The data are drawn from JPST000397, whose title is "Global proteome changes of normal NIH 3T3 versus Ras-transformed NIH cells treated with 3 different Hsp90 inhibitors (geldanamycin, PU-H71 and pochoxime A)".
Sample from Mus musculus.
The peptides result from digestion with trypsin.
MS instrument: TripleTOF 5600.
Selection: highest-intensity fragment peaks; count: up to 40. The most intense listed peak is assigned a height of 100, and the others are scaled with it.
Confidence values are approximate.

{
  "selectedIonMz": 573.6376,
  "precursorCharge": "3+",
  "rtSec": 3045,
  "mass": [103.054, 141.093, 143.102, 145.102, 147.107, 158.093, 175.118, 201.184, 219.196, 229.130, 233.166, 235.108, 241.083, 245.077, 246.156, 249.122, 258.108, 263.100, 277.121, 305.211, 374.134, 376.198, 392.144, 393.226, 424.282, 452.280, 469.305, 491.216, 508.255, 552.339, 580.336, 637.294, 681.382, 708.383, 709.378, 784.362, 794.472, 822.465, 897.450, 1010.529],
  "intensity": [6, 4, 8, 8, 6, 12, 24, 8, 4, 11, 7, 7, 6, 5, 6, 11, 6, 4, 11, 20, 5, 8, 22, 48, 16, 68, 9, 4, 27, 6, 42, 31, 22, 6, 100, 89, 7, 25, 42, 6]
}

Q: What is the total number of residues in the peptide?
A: It contains 11 residues.

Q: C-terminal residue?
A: Arginine, i.e. R.

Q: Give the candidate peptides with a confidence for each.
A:
1) [iTRAQ8plex]-FQELIFEDFAR | very high

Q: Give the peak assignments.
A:
y1-NH3: 158.093
y1: 175.118
y2-NH3: 229.130
DF-CO internal: 235.108
ED internal: 245.077
y2: 246.156
QE internal: 258.108
DF internal: 263.100
cleaved tag: 305.211
FED-H2O internal: 374.134
y3-NH3: 376.198
FED internal: 392.144
y3: 393.226
a1: 424.282
b1: 452.280
y4: 508.255
a2: 552.339
b2: 580.336
y5: 637.294
a3: 681.382
b3: 709.378
y6: 784.362
a4: 794.472
b4: 822.465
y7: 897.450
y8: 1010.529

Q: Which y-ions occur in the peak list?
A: y1, y2, y3, y4, y5, y6, y7 and y8.

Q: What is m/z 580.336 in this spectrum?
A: Ion: b2. m/z: 580.336. Corresponds to the first 2 residues (FQ), charge 1+.